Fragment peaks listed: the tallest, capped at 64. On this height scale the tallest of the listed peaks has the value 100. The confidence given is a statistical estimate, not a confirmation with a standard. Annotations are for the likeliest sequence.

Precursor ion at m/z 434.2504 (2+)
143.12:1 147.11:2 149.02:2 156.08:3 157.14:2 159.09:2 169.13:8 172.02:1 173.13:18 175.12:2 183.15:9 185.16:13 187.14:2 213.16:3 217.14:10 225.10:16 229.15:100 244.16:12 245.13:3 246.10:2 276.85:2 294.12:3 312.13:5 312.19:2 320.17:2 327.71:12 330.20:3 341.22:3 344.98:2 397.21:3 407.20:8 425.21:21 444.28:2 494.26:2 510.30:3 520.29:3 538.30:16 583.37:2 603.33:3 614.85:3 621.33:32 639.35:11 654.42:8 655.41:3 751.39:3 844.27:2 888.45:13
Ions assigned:
229.15	y2
621.33	b6-H2O
425.21	b4
225.10	b2
538.30	b5
639.35	b6
407.20	b4-H2O
312.13	b3
330.20	y3
520.29	b5-H2O
510.30	a5
294.12	b3-H2O
312.19	y3-H2O
Sequence: HSSLITPL
ID confidence: 0.98
Other contenders: -
Formula: C39H66N10O12
Calculated monoisotopic mass: 866.4862 Da
Backbone bonds with an ion: 5 of 7
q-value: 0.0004
Protein: DNA-dependent protein kinase catalytic subunit (PRKDC, P78527)
Residues whose order the peaks leave open: H1-S2, P7-L8

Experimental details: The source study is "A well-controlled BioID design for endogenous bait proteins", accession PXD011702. Taxon: Homo sapiens. Sample conditions: strain: HCT116; material: cells; treatment: doxorubicin and biotin; dose: doxorubicin 1 µM; biotin 50 µM; time: 24 h; medium: McCoy's 5A with dialyzed FBS; extract: streptavidin enrichment of biotinylated proteins. Proteins were cut into peptides with trypsin. Measurements were performed with Q Exactive as the instrument. Fragments with a clear isotope pattern were recalculated as singly charged ions.